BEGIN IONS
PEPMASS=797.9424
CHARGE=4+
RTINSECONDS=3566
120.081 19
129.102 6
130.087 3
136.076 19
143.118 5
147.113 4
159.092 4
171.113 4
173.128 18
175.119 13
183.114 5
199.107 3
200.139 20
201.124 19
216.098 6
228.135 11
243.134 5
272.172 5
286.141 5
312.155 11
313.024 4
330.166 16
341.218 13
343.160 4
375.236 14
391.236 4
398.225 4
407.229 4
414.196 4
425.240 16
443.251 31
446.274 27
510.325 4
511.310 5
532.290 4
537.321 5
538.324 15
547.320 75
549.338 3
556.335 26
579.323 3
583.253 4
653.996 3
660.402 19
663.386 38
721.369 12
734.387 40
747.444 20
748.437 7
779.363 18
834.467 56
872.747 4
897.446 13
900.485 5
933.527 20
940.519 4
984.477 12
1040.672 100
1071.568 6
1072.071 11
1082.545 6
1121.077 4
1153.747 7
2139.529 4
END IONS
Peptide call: NLDIERPTYTNLNRLISQIVSSITASLR via the M+1 peak
Confidence: very likely, 90%
Share of listed intensity explained: 38% | Cleavages seen: 11 of 27 | Precursor neutral mass: 3187.740 Da (M+1 peak)
Peak labels:
136.08,Imm-Y
175.12,y1
200.14,a2
228.14,b2
341.22,int(QIV)
343.16,b3
375.24,y3
446.27,y4
547.32,y5
579.32,y11-NH3 2+
660.40,y6
747.44,y7
834.47,y8
933.53,y9
1071.57,b18 2+
1072.07,b18 2+ isotope

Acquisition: The specimen is from Homo sapiens. Protein digestion was performed with trypsin. Which fragmentation method? HCD.